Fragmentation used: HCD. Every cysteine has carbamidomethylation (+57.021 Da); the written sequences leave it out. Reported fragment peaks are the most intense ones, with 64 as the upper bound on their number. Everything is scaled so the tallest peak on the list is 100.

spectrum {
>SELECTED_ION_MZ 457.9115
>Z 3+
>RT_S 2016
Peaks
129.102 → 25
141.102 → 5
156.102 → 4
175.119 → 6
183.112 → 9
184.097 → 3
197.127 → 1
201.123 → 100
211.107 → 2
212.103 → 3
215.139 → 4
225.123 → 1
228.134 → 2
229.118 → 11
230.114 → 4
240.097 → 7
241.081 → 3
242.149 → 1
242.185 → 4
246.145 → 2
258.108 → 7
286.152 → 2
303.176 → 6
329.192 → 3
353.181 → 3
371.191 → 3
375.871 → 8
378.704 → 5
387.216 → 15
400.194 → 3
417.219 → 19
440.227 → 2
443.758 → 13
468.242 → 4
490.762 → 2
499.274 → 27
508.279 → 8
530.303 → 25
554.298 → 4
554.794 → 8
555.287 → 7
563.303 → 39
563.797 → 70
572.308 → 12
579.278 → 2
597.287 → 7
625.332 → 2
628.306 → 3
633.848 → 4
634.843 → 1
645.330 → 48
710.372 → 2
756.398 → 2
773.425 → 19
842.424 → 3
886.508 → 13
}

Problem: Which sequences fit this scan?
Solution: N(deam)LQELKDLNQR
How sure: 95%

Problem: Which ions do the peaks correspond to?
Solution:
175.119,y1
303.176,y2
417.219,y3
530.303,y4
645.330,y5
773.425,y6
387.216,y6²⁺
886.508,y7
443.758,y7²⁺
508.279,y8²⁺
572.308,y9²⁺
229.118,b2
842.424,b7
286.152,y2-NH3
400.194,y3-NH3
628.306,y5-NH3
756.398,y6-NH3
378.704,y6-NH3²⁺
499.274,y8-H2O²⁺
563.303,y9-H2O²⁺
563.797,y9-NH3²⁺
211.107,b2-H2O
710.372,b6-NH3
201.123,a2
228.134,int. LN
230.114,int. QE-CO
240.097,int. QE-H2O
242.149,int. LQ
242.185,int. LK
258.108,int. QE
353.181,int. LQE-H2O
371.191,int. LQE